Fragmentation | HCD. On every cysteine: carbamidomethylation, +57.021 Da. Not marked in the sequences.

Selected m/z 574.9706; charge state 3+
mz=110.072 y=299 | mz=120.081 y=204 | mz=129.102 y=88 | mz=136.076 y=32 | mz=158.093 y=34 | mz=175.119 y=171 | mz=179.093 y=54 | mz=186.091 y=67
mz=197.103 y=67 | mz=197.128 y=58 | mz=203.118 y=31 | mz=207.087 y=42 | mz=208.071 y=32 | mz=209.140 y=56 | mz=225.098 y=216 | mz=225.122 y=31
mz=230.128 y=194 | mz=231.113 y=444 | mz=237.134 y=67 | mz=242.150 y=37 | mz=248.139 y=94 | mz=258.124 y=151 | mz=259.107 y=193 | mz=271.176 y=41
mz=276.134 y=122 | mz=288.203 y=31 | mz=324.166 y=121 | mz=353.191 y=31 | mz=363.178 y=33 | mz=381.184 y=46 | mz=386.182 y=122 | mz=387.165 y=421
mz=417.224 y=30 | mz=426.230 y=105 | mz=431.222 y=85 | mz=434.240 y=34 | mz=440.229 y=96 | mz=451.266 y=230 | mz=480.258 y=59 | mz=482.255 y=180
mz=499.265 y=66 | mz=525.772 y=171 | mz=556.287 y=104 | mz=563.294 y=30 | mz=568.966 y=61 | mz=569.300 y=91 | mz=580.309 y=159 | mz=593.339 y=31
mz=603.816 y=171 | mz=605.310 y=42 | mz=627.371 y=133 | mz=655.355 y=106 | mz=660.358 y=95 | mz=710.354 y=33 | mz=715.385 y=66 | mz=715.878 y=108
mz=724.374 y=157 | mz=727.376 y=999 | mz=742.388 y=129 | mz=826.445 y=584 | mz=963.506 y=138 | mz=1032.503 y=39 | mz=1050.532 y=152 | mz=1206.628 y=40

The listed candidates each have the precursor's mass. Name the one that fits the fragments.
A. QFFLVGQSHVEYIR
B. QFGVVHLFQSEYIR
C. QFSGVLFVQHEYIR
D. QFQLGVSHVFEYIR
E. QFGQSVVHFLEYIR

Option D, QFQLGVSHVFEYIR. Matched b and y ions: 6 for A, 6 for B, 6 for C, 14 for D and 6 for E.

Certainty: high
Fragment annotation: y5 727.376 | y6 826.445 | b3-NH3 387.165 | H immonium 110.072 | y3 451.266 | internal-SH 225.098 | F immonium 120.081 | b2-NH3 259.107 | y7²⁺ 482.255 | y1 175.119 | y8²⁺ 525.772 | y10²⁺ 603.816 | y4 580.309 | y8 1050.532 | b2-H2O 258.124 | y7 963.506 | b7-H2O 742.388 | b2 276.134 | b3-H2O 386.182 | internal-VSH 324.166 | y12-NH3²⁺ 715.878 | b6-H2O 655.355 | b5-H2O 556.287 | b8-H2O²⁺ 440.229 | y11²⁺ 660.358 | a2 248.139 | precursor-NH3³⁺ 569.300 | internal-HV 237.134 | internal-SH-CO 197.103 | b4-H2O 499.265 | y12-H2O²⁺ 715.385 | precursor-H2O³⁺ 568.966 | internal-HV-CO 209.140 | internal-SH-H2O 207.087 | y2-NH3 271.176 | y10 1206.628 | internal-QL 242.150 | y3-NH3 434.240 | y1-NH3 158.093 | y5-NH3 710.354 | Y immonium 136.076 | y2 288.203 | b10-H2O²⁺ 563.294